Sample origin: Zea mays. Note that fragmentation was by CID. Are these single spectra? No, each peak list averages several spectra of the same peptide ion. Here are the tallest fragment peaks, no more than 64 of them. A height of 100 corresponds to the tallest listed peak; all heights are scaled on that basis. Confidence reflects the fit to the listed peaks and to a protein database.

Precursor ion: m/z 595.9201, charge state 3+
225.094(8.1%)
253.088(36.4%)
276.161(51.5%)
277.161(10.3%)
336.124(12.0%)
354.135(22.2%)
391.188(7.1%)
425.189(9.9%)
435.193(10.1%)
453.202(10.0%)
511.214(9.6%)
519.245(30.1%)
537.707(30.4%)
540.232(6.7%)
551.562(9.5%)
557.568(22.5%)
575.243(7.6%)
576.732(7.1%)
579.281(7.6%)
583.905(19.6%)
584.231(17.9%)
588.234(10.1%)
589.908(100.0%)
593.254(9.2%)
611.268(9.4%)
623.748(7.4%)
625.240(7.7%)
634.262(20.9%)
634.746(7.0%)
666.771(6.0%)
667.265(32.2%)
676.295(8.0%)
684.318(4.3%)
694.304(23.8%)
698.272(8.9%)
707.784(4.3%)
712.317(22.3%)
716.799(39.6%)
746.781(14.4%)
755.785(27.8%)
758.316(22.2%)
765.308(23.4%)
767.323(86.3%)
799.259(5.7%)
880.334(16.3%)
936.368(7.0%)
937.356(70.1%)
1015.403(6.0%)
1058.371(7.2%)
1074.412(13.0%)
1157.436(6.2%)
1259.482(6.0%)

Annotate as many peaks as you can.
y2 +TR = 276.161, y3 +N[Deamidated] = 391.188, y4 +Q = 519.245, y5 +D = 634.262, y6 +M = 765.308, y7 +D = 880.334, y8 +G = 937.356, y9 +H = 1074.412, y9++ = 537.707, y10++ +T = 588.234, y11++ +A = 623.748, y12++ +S = 667.265, y13++ +V = 716.799, y14++ +T = 767.323, y15+++ +H = 557.568, b2 +DH = 253.088, b3 +T = 354.135, b4 +V = 453.202, b5 +S = 540.232, b6 +A = 611.268, b7 +T = 712.317, b8++ +H = 425.189, b10++ +GD = 511.214, b11++ +M = 576.732, b13++ +DQ = 698.272, b14++ +N[Deamidated] = 755.785, y10-H2O = 1157.436, y14-H2O++ = 758.316, b3-H2O = 336.124, b4-H2O = 435.193, b6-H2O = 593.254, b7-H2O = 694.304, b12-H2O++ = 625.240, b14-H2O++ = 746.781, a2 = 225.094, a7 = 684.318, precursor-H2O+++ = 589.908, y2 13C = 277.161

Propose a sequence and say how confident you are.
DHTVSATHGDMDQN[Deamidated]TR
Match confidence: firm